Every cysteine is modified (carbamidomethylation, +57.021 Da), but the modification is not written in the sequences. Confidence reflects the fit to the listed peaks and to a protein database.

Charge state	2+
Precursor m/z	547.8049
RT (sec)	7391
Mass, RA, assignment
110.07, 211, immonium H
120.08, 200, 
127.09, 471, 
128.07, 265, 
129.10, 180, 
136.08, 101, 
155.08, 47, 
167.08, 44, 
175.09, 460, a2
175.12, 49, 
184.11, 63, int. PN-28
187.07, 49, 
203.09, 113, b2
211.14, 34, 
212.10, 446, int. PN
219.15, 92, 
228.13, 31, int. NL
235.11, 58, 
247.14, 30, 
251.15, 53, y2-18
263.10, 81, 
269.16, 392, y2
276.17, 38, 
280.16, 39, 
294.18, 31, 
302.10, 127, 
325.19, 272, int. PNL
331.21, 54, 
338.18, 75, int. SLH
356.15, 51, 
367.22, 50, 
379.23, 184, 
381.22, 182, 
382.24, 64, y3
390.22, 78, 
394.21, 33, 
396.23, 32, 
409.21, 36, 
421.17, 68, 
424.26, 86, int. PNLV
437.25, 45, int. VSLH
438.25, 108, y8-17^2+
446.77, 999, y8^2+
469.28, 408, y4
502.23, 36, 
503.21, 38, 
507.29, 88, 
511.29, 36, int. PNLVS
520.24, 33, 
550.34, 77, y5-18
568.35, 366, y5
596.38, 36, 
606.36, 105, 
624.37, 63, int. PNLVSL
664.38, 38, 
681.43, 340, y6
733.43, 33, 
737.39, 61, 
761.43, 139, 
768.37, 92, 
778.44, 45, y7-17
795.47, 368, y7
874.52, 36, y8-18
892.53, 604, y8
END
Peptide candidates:
* AMPNLVSLHL - 0.99
Mods: none; Chemical formula: C49H83N13O13S; Theoretical neutral mass: 1093.5954 Da; Matched intensity: 63%; Protein: Chondroadherin (CHAD, O15335); Position in protein: 73-82; Measured neutral mass: 1093.595 Da; Residues the ladder does not order: A1-M2, H9-L10

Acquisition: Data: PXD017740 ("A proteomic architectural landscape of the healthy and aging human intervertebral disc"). Organism: Homo sapiens. Experimental condition: material: intervertebral disc; extract: 4M guanidine hydrochloride extract, tryptic peptides; fraction: high pH reversed-phase fraction 2. Protein digestion was performed with trypsin. Instrument = Orbitrap Fusion Lumos; fragmentation = HCD.